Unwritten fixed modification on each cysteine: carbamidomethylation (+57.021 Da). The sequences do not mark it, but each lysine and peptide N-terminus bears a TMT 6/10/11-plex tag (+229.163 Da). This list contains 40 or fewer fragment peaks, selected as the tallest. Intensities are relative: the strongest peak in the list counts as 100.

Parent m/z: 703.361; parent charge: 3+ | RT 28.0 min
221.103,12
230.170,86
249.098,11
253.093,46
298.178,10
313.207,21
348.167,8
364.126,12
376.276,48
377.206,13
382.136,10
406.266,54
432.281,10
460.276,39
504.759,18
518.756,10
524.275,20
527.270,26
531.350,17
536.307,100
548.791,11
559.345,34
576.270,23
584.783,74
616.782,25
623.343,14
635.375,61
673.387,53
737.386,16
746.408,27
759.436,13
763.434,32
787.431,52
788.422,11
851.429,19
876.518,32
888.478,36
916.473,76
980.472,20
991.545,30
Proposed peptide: M[+15.9949]FVNNEHDLQVCK
ID confidence: firm, 99%
Mods: oxidation on M1 | Molecular formula: C85[13C]8H148N22[15N]2O27S2 | Intensity explained: 66% | Backbone bonds with an ion: 12 of 12 | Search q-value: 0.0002 | Organism: Rattus norvegicus | Stretches of unproven order: none
Matched peaks:
376.276,y1
536.307,y2
635.375,y3
763.434,y4
876.518,y5
991.545,y6
377.206,b1
524.275,b2
623.343,b3
737.386,b4
851.429,b5
980.472,b6
616.782,b8 2+
746.408,y4-NH3
460.276,b2-CH4SO
559.345,b3-CH4SO
673.387,b4-CH4SO
787.431,b5-CH4SO
916.473,b6-CH4SO
364.126,internal EHD-H2O
382.136,internal EHD
230.170,tag ion

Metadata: Organism of origin: Rattus norvegicus. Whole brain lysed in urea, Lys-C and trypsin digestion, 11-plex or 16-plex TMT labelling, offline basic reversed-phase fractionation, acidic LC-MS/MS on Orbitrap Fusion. Experimental condition: material: whole brain. Digested with trypsin. How were the spectra acquired? On Orbitrap Fusion, using HCD.